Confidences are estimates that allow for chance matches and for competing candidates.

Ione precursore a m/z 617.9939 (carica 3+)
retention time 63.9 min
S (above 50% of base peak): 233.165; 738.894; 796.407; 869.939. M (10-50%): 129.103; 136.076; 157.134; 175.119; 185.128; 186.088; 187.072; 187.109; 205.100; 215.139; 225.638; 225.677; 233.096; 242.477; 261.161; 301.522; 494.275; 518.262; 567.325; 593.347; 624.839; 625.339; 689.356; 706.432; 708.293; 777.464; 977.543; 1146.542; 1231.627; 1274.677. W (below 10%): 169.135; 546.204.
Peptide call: IFDVEDRAEALVATFR
Posterior probability: 0.99
Elemental formula: C83H130N22O26 | Calculated mass: 1850.9527 Da | Share of listed intensity explained: 72% | Bonds covered: 12 of 15 | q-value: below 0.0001 | Stretches of unproven order: A8-E9, A13-F15
What each peak is: 157.134 -> internal AL-CO, 175.119 -> y1, 185.128 -> internal AL, 233.165 -> a2, 261.161 -> b2, 494.275 -> y4, 567.325 -> y10++, 593.347 -> y5, 624.839 -> y11++, 625.339 -> y11++ isotope, 689.356 -> y12++, 706.432 -> y6, 738.894 -> y13++, 777.464 -> y7, 796.407 -> y14++, 869.939 -> y15++, 977.543 -> y9, 1146.542 -> b10

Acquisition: Taxon: Streptomyces peucetius subsp. caesius. Digestion was done with trypsin. Instrument used: Q Exactive HF. Fragmentation used: HCD.